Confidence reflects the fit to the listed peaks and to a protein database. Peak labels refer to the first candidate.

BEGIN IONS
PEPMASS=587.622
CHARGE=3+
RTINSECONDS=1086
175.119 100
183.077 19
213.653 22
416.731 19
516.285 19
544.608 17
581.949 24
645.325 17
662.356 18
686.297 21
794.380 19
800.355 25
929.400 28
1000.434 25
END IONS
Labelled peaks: 175.12 y1 +R, 662.36 y5, 416.73 y7 2+ +AV, 544.61 y14 3+, 686.30 b6, 800.36 b7 +N, 929.40 b8 +E, 1000.43 b9 +A, 516.29 y4-NH3, 645.33 y5-NH3, 183.08 b2-H2O, 581.95 precursor-NH3 3+
Putative IDs:
- EAREEANEAVETTRR (probable)
PTMs: none | Chemical formula: C69H117N25O29 | Theoretical neutral mass: 1759.8449 Da | Matched intensity: 89% | Backbone bonds with an ion: 7 of 14 | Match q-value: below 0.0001 | Neutral mass: 1759.844 Da | Residues the ladder does not order: A2-A6, E11-R14

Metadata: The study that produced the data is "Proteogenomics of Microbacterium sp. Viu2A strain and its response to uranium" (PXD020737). Material from Microbacterium sp. was analysed. Sample conditions: strain: Viu2A. Protease used: trypsin. Analysis was carried out on Q Exactive HF.